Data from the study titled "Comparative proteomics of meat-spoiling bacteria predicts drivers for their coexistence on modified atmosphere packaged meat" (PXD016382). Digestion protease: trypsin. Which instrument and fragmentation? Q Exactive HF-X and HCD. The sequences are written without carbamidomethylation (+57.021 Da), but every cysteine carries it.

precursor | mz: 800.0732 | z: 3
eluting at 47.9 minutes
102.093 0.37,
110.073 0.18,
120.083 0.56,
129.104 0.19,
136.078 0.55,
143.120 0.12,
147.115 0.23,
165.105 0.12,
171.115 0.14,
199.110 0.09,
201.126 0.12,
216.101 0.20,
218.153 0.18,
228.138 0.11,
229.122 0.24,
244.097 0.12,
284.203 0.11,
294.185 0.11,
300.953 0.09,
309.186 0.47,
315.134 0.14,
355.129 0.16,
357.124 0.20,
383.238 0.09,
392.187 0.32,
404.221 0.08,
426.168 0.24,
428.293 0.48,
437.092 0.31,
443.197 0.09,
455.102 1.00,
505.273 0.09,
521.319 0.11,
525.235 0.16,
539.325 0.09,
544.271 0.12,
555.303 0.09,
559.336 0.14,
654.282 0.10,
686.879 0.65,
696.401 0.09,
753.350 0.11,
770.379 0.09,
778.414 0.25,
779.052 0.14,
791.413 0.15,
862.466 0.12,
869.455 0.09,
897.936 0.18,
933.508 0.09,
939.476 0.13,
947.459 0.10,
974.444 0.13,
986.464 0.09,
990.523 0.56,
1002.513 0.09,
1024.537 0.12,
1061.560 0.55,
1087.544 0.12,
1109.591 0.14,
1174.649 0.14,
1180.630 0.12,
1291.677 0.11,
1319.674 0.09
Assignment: IDYIVHQM[Oxidation]AMAGLDQHMPLAK - very high, 98%
Theoretical neutral mass: 2397.1643 Da | Precursor error: +13.9 ppm | Bond coverage: 14 of 20 | Neutral mass: 2397.198 Da
Fragment assignments: 136.078 (imm(Y)) | 428.293 (y(4)+) | 392.187 (b(3)+) | 229.122 (b(2)+) | 147.115 (y(1)+) | 129.104 (y(1)-H2O+) | 218.153 (y(2)+) | 110.073 (imm(H)) | 897.936 (y(16)++) | 559.336 (y(5)+) | 1109.591 (y(10)+) | 939.476 (y(8)+) | 544.271 (b(9)++) | 1180.630 (y(11)+) | 201.126 (a(2)+) | 1087.544 (b(9)+) | 555.303 (y(10)++) | 869.455 (b(7)+) | 696.401 (y(6)+) | 505.273 (b(4)+) | 404.221 (y(7)-NH3++)
Further peaks fit a co-eluting peptide: VGAPTIAGATVEGTVEK (2+, m/z 800.45): 228.138 (b(3)+) | 539.325 (b(6)+) | 862.466 (y(8)+) | 933.508 (y(9)+) | 990.523 (y(10)+) | 1061.560 (y(11)+) | 1174.649 (y(12)+)